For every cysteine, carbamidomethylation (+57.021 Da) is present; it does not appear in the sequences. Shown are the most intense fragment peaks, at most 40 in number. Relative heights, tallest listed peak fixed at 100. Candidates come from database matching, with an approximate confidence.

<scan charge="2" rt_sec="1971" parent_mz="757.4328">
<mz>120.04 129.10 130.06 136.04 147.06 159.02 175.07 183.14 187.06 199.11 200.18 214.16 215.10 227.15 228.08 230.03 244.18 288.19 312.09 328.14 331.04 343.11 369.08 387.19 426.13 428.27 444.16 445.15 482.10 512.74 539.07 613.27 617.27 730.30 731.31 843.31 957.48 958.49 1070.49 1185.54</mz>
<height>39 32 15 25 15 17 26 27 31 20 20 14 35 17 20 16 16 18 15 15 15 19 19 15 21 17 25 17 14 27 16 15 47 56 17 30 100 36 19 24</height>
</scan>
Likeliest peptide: LTNDINLITEVLR [0.99]
Mods: none; Intensity explained: 54%; Backbone bonds with an ion: 10 of 12; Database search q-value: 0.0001; Protein match: La-related protein Larp4B (Larp4B, Q9I7T7); Species: Drosophila melanogaster; Order not shown by the fragments: L1-T2, T9-E10
Peaks accounted for:
y1: 175.07
a2: 187.06
b2: 215.10
y2: 288.19
b3-NH3: 312.09
y3: 387.19
b4-H2O: 426.13
b4: 444.16
b5-H2O: 539.07
y5: 617.27
y6: 730.30
y6 isotope: 731.31
y7: 843.31
y8: 957.48
y8 isotope: 958.49
y9: 1070.49
y10: 1185.54

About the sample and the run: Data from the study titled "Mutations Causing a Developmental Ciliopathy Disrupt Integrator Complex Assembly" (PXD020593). Species listed for the study: Drosophila melanogaster and Homo sapiens. Protease for the digest: trypsin. Source instrument: Orbitrap Fusion. MS2 resolution: low (0.5 m/z tolerance).